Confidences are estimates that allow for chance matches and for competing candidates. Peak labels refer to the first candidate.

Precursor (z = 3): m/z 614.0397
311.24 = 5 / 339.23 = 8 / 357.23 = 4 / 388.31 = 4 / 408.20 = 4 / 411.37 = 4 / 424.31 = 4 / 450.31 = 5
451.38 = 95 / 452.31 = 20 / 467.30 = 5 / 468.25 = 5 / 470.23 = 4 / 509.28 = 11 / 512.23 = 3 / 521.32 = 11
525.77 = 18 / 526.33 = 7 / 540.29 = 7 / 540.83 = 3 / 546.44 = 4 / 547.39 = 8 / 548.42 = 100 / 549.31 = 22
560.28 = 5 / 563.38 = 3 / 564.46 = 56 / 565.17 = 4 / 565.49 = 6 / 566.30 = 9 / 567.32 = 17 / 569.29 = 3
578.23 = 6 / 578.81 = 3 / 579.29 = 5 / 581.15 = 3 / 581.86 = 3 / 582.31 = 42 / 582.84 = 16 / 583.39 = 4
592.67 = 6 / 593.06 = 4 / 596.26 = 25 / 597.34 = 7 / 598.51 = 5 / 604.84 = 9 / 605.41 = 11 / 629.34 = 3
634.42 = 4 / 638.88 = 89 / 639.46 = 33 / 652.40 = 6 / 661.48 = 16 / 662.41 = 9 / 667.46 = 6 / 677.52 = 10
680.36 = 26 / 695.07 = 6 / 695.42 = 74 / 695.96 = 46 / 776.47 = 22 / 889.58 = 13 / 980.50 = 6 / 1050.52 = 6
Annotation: y1+ +K(tmtpro) = 451.38, y2+ +L = 564.46, y3+ +L = 677.52, b2+ +(tmtpro)-GF = 509.28, b7+ = 1050.52, b7++ = 525.77, b8++ +L = 582.31, b9++ +L = 638.88, b10++ +L = 695.42, y2-H2O+ = 546.44, y2-NH3+ = 547.39, y1+ isotope = 452.31
Peptide call: (tmtpro)-GFPESLDLLLK(tmtpro)
ID confidence: 99%
PTMs: a TMTpro tag on the N-terminus and a TMTpro tag on K11 | Molecular formula: C74[13C]14H144N14[15N]4O23 | Precursor mass error: -1.6 ppm | Explained intensity: 44% | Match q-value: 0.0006 | Protein's organism: Streptomyces formicae | Measured neutral mass: 1839.097 Da | Stretches of unproven order: G1-F2, P3-D7

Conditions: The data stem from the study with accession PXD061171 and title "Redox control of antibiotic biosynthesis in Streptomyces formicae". The sample derives from Streptomyces formicae. Conditions of this sample: material: whole-cell biomass; medium: SFM agar; time: 5 days growth. The protein sample was treated with trypsin for digestion. How were the spectra acquired? On Orbitrap Eclipse, using CID. The fragment scans are low resolution (about ±0.5 m/z).